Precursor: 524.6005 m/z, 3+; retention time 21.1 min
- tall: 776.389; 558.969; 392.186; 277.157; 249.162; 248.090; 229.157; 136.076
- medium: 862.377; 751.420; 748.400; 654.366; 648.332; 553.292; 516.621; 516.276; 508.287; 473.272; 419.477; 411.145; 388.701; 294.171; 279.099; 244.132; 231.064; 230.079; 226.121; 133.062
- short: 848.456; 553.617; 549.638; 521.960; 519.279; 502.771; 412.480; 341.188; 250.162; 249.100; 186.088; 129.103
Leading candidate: GQQQQGPPPPQGKPQ, probable, 90%
Calculated mass: 1570.7852 Da
Precursor error: -3.5 ppm
Matched intensity: 11%
Cleavages seen: 5 of 14
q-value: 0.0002
From protein: Salivary acidic proline-rich phosphoprotein 1/2 (PRH1, P02810)
Protein positions: 78-92
Organism: Homo sapiens
Measured neutral mass: 1570.780 Da
Order taken from the database: G1-Q2, Q3-G6, P10-K13, P14-Q15
Labelled peaks:
186.088 → b2
226.121 → y2-H2O
244.132 → y2
473.272 → y9^2+
654.366 → y6
751.420 → y7

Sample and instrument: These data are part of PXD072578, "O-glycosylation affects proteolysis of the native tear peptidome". The sample was obtained from Homo sapiens. Endogenous (native) tear fluid peptides were profiled to characterise circulating O-glycopeptides and how O-glycan proximity affects proteolytic cleavage. Tear fluid from two individual donors and one pooled sample was analysed label-free without enzymatic digestion. Experimental condition: material: tear fluid; extract: endogenous peptides (10 kDa filtrate). Digestion enzyme: none used. The spectra come from Orbitrap Eclipse, and fragmentation was by HCD.